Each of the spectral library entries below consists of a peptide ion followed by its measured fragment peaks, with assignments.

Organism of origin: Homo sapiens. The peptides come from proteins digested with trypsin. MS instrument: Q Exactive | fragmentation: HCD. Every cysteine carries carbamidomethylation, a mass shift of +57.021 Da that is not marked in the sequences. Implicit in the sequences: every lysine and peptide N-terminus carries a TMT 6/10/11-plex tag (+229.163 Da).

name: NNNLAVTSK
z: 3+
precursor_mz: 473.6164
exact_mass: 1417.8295
peak_mz: [120.081, 136.076, 143.118, 161.092, 173.128, 173.149, 175.119, 183.113, 188.160, 201.123, 212.067, 229.166, 230.170, 234.126, 248.180, 251.662, 255.628, 264.142, 269.626, 272.655, 278.139, 286.653, 316.218, 320.684, 343.195, 344.213, 365.238, 376.275, 380.729, 420.268, 430.261, 433.296, 441.228, 447.313, 457.253, 458.255, 463.307, 464.273, 479.282, 507.275, 520.328, 527.278, 528.334, 538.247, 544.303, 546.344, 552.333, 555.272, 564.355, 571.294, 572.298, 574.340, 631.833, 640.360, 645.412, 657.387, 663.423, 668.355, 670.337, 684.393, 685.382, 711.396, 716.449, 728.423, 734.460, 739.393, 756.419]
intensity: [2, 4, 3, 1, 4, 1, 4, 2, 2, 3, 3, 1, 33, 2, 13, 2, 4, 13, 7, 2, 6, 13, 2, 2, 5, 18, 1, 31, 1, 7, 5, 1, 2, 1, 2, 40, 43, 1, 2, 3, 1, 2, 2, 4, 19, 2, 2, 5, 58, 5, 100, 1, 1, 2, 3, 16, 26, 3, 1, 1, 37, 2, 3, 6, 9, 4, 30]
label: [null, null, null, null, "int VT-CO", null, null, "int VT-H2O", null, "int VT", null, null, "cleaved tag", null, null, null, null, null, null, null, null, null, "a1", null, null, "b1", null, "y1", null, null, "a2", null, "b2-NH3", null, null, "b2", "y2", null, null, null, null, null, null, null, "a3", "y3-H2O", null, "b3-NH3", "y3", null, "b3", null, null, null, "y4-H2O", "a4", "y4", "b4-NH3", null, null, "b4", null, "y5-H2O", "a5", "y5", "b5-NH3", "b5"]
Certainty: firm

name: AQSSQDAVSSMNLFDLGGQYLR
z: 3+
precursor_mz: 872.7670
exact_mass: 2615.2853
peak_mz: [120.081, 136.076, 143.082, 158.093, 175.119, 183.113, 187.071, 191.085, 198.088, 200.140, 216.098, 219.080, 227.066, 228.135, 230.171, 243.109, 244.093, 246.091, 248.181, 249.160, 271.177, 277.155, 284.159, 288.102, 288.203, 293.164, 301.208, 314.099, 331.125, 333.124, 339.167, 357.193, 359.176, 366.198, 376.186, 376.276, 397.189, 405.701, 406.170, 406.196, 408.188, 414.707, 415.200, 420.155, 423.712, 429.267, 432.707, 434.241, 450.225, 451.267, 459.231, 474.235, 488.303, 489.362, 498.289, 508.765, 516.299, 521.273, 533.240, 543.276, 560.398, 575.336, 579.326, 585.320, 603.331, 620.358, 636.347, 675.423, 693.369, 703.401, 713.379, 731.390, 774.493, 774.882, 806.454, 829.392, 845.416, 846.417, 889.456, 900.433, 916.454, 917.454, 921.481, 988.528, 1016.522, 1068.549, 1085.543, 1103.556, 1154.568, 1164.619, 1172.577, 1181.633, 1190.594, 1278.651, 1295.675, 1426.713, 1435.669, 1513.749, 1583.751, 1600.783]
intensity: [8, 4, 4, 4, 28, 4, 4, 4, 6, 8, 3, 4, 4, 9, 16, 7, 11, 11, 4, 4, 4, 3, 5, 5, 9, 8, 12, 4, 5, 5, 7, 7, 4, 5, 4, 12, 8, 8, 4, 4, 16, 8, 5, 7, 44, 28, 4, 7, 5, 10, 35, 4, 5, 5, 5, 12, 28, 4, 9, 6, 9, 5, 5, 9, 30, 4, 16, 8, 51, 4, 3, 17, 5, 5, 77, 4, 5, 91, 5, 3, 5, 100, 40, 7, 40, 55, 6, 13, 6, 6, 14, 16, 4, 6, 21, 6, 5, 6, 5, 12]
label: ["Imm-F", "Imm-Y", null, "y1-NH3", "y1", null, "int DA", "int SM-CO", "int QS-H2O", "int NL-CO", "int QS", "int SM", null, "int NL", "cleaved tag", "int GGQ", "int QD", "int MN", null, "int YL-CO", "y2-NH3", "int YL", null, null, "y2", null, "b1", null, "int SQD", "int SMN", null, null, "int MNL", null, "int LFD", null, null, null, "int GGQY", null, null, null, null, "int SSMN", null, "b2", null, "y3-NH3", null, "y3", null, null, "a3", null, "b3-H2O", null, "b3", null, null, null, null, "a4", "y4", "b4-H2O", "b4", null, "y5", null, "y6", null, "b5-H2O", "b5", null, null, "y7", "b6-NH3", null, "b6", "a7", "b7-NH3", null, "b7", "y8", "a8", "b8", "y9", "b9-H2O", "b9", null, null, "b10-H2O", "y10", "b10", "y11-NH3", "y11", "y12", "b12", "y13", "y14-NH3", "y14"]
Certainty: firm

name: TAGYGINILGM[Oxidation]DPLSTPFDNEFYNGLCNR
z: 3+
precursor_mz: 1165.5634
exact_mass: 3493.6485
peak_mz: [120.081, 136.076, 138.055, 168.065, 173.150, 175.119, 183.149, 184.108, 185.092, 196.061, 199.071, 200.140, 204.086, 210.088, 211.144, 213.087, 217.133, 228.098, 228.134, 230.170, 245.129, 248.181, 256.093, 263.139, 268.129, 280.166, 285.156, 289.162, 291.133, 303.224, 326.172, 331.218, 340.184, 350.171, 353.145, 360.155, 363.203, 369.177, 376.276, 378.167, 381.214, 396.727, 402.255, 449.192, 453.747, 457.172, 459.276, 466.230, 474.199, 510.290, 562.278, 594.346, 603.242, 619.298, 622.339, 645.374, 658.383, 671.874, 679.361, 694.373, 699.288, 716.311, 728.902, 733.342, 742.901, 750.306, 764.453, 785.439, 792.445, 799.443, 833.952, 875.471, 878.494, 896.405, 905.488, 906.489, 991.577, 992.893, 1018.576, 1019.572, 1043.479, 1104.668, 1132.657, 1172.515, 1189.680, 1270.539, 1286.560, 1289.742, 1387.730, 1401.584, 1548.659, 1628.683, 1645.706, 1746.759, 1797.766, 1833.769, 1834.778, 1946.874, 2043.919, 2839.379]
intensity: [3, 3, 10, 5, 2, 6, 7, 4, 3, 15, 2, 3, 3, 2, 3, 3, 7, 3, 3, 15, 2, 2, 15, 7, 3, 6, 6, 3, 10, 3, 2, 8, 6, 3, 3, 11, 2, 10, 6, 3, 2, 8, 10, 9, 6, 2, 14, 4, 2, 14, 2, 7, 2, 13, 19, 16, 8, 2, 57, 12, 2, 2, 26, 14, 7, 2, 9, 3, 35, 12, 7, 7, 3, 16, 2, 100, 11, 3, 3, 54, 19, 2, 37, 7, 8, 3, 29, 21, 11, 8, 6, 9, 59, 8, 6, 10, 12, 3, 7, 12]
label: ["Imm-F", "Imm-Y", null, null, null, "y1", "int PL-CO", null, "int DP-CO", null, null, "int IN-CO", null, null, "int PL", "int DP", "int PF-CO", null, "int IN", "cleaved tag", "int PF", null, null, null, null, null, "int GIN", "y2", null, "a1", "int DPL", "b1", null, null, null, "int PFD", null, null, null, null, null, null, "b2", "y3", null, null, "b3", null, "int PFDN", null, "y4", "a4", "int PFDNE", "y5", "b4", null, null, null, "b5", null, null, "y6-NH3", null, "y6", null, "int PFDNEF", "a6", null, "b6", null, null, null, "a7", "y7", null, "b7", "a8", null, null, "b8", "y8", "a9", "b9", "y9", "b10", null, "y10", null, null, "y11", "y12", "y13-NH3", "y13", "y14", null, null, null, "y16", "y17", null]
Certainty: good

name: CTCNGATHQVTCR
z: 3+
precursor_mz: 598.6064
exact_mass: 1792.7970
peak_mz: [120.003, 166.730, 169.813, 175.119, 196.162, 229.186, 230.170, 233.150, 247.197, 252.798, 276.166, 305.308, 352.166, 371.698, 411.676, 417.059, 467.874, 535.266, 558.823, 646.305, 663.325, 666.315, 765.325, 800.381, 822.343, 950.385, 994.432, 1011.032, 1074.455, 1179.038, 1380.233, 1580.977]
intensity: [11, 16, 15, 22, 16, 32, 88, 15, 41, 17, 38, 23, 21, 17, 39, 21, 18, 37, 20, 27, 100, 23, 25, 29, 43, 23, 23, 22, 22, 24, 24, 26]
label: [null, null, null, "y1", null, null, "cleaved tag", null, null, null, null, null, null, null, null, null, null, "y4", null, "y5-NH3", "y5", null, "b4", "y6", "b5", null, "b7", null, null, null, null, null]
Certainty: firm

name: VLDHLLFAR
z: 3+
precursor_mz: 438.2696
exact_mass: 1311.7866
peak_mz: [120.081, 158.092, 175.119, 176.159, 186.123, 188.159, 191.118, 199.180, 219.113, 223.155, 227.175, 229.129, 230.170, 233.164, 236.066, 246.155, 251.150, 261.159, 301.243, 324.705, 329.238, 332.197, 333.710, 338.702, 347.707, 366.176, 376.197, 393.224, 442.322, 459.349, 485.365, 489.281, 506.309, 556.345, 557.285, 557.349, 557.395, 619.392, 650.417, 666.414, 667.405, 676.397, 694.408, 756.452]
intensity: [10, 8, 20, 1, 3, 1, 4, 4, 3, 2, 4, 10, 16, 7, 1, 3, 1, 5, 7, 10, 19, 1, 6, 4, 14, 1, 9, 15, 12, 3, 4, 4, 43, 4, 1, 100, 1, 18, 1, 6, 1, 5, 9, 2]
label: ["Imm-F", "y1-NH3", "y1", null, null, null, "int FA-CO", "int LL-CO", "int FA", "int HL-CO", "int LL", "y2-NH3", "cleaved tag", "int LF-CO", null, "y2", "int HL", "int LF", "a1", null, "b1", "int LFA", null, "b4-H2O++", "b4++", "int LDH", "y3-NH3", "y3", "b2", null, null, "y4-NH3", "y4", null, null, "b3", null, "y5", null, "a4", null, "b4-H2O", "b4", "y6"]
Certainty: firm

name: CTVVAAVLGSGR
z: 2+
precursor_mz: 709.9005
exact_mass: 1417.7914
peak_mz: [120.081, 136.076, 155.081, 158.092, 159.091, 166.061, 173.149, 175.119, 176.159, 183.112, 183.149, 186.153, 187.107, 188.159, 198.076, 199.071, 207.123, 211.144, 213.087, 215.113, 227.102, 230.170, 235.119, 242.149, 247.177, 248.181, 288.202, 293.112, 293.184, 294.108, 298.140, 305.195, 306.155, 312.119, 315.177, 324.119, 331.218, 350.133, 362.206, 365.238, 376.193, 376.275, 388.238, 390.201, 393.233, 395.192, 432.245, 433.297, 443.281, 447.223, 459.154, 459.312, 463.253, 463.305, 472.324, 473.329, 487.307, 489.277, 489.359, 491.248, 492.301, 493.304, 544.328, 545.332, 563.338, 590.318, 590.406, 611.370, 650.370, 659.348, 659.394, 660.357, 662.405, 689.386, 706.437, 717.381, 721.407, 730.401, 732.481, 760.423, 780.348, 817.442, 819.516, 829.487, 831.460, 845.438, 847.508, 894.390, 928.554, 930.525, 942.471, 959.479, 1029.603, 1057.450, 1110.639, 1189.631, 1260.669, 1261.668, 1263.673, 1264.680]
intensity: [26, 28, 3, 12, 3, 3, 5, 26, 5, 5, 18, 4, 5, 7, 5, 6, 3, 6, 5, 3, 7, 85, 21, 3, 3, 100, 3, 6, 3, 3, 3, 3, 3, 11, 8, 3, 3, 3, 12, 11, 3, 25, 6, 11, 14, 3, 12, 8, 5, 3, 15, 3, 3, 3, 10, 11, 6, 5, 7, 9, 3, 5, 5, 12, 8, 12, 5, 9, 6, 3, 4, 18, 3, 8, 18, 5, 5, 6, 3, 17, 6, 3, 4, 6, 19, 11, 8, 8, 7, 8, 6, 7, 11, 11, 6, 6, 10, 16, 11, 18]
label: [null, null, null, "y1-NH3", null, null, null, "y1", null, null, null, null, null, null, null, null, null, null, null, "y2-NH3", null, "cleaved tag", null, null, null, null, null, null, null, null, null, null, null, null, null, null, null, null, "a1", null, "y4", null, null, "b1", null, null, null, null, null, null, null, null, "a2", null, null, null, null, "y5", null, "b2", null, null, null, null, null, "b3", null, null, null, null, null, null, null, "b4", null, null, null, null, null, "b5", null, null, null, "y9", "b6", null, null, null, "y10", "b7", null, null, "y11", null, null, null, null, null, null, null]
Certainty: firm